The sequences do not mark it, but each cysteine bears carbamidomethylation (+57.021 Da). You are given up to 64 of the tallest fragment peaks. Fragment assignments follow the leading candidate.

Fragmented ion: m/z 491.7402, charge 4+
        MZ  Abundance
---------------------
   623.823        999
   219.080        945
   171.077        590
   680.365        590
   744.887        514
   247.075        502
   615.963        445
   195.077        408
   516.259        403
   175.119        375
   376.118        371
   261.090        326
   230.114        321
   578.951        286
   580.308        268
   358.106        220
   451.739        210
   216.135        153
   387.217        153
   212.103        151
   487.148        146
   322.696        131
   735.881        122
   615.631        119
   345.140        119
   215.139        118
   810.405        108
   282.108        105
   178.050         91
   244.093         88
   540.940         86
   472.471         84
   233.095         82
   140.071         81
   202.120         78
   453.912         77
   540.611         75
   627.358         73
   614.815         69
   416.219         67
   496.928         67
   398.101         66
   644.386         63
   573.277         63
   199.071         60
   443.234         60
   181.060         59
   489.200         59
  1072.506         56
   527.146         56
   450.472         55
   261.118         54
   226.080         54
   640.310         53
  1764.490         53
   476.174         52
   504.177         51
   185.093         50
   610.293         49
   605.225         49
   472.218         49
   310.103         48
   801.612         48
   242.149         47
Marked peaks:
623.823 y10 2+
219.080 DM-CO internal
680.365 y11 2+
744.887 y12 2+
247.075 DM internal
516.259 y8 2+
175.119 y1
376.118 DME internal
261.090 ME internal
230.114 b2
578.951 y14 3+
580.308 y9 2+
358.106 DME-H2O internal
451.739 y7 2+
216.135 SK internal
387.217 y6 2+
212.103 b2-H2O
322.696 y5 2+
735.881 y12-H2O 2+
345.140 b3
810.405 y13 2+
244.093 QD internal
233.095 ME-CO internal
202.120 a2
453.912 y11 3+
540.611 y13 3+
627.358 y5-NH3
614.815 y10-H2O 2+
416.219 y10 3+
496.928 y12 3+
644.386 y5
443.234 y3-NH3
489.200 DMEL internal
504.177 QDME internal
605.225 b5
Assignment: TQDMELSKEEEALRER
Estimated confidence: 99%
Runners-up: none
Modifications: none | Molecular formula: C79H134N24O32S | Mass error: +0.0 ppm | Intensity explained: 72% | Bond coverage: 11 of 15 | Protein: Ribosomal protein S9 (LtaPh_2314400, A0A640KID9) | Measured neutral mass: 1962.932 Da | Order taken from the database: T1-Q2, A12-E15

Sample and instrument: Species listed for the study: Leishmania tarentolae and Trypanosoma cruzi cruzi. Proteins were proteolysed with trypsin. Mass spectrometer Q Exactive, fragmentation HCD.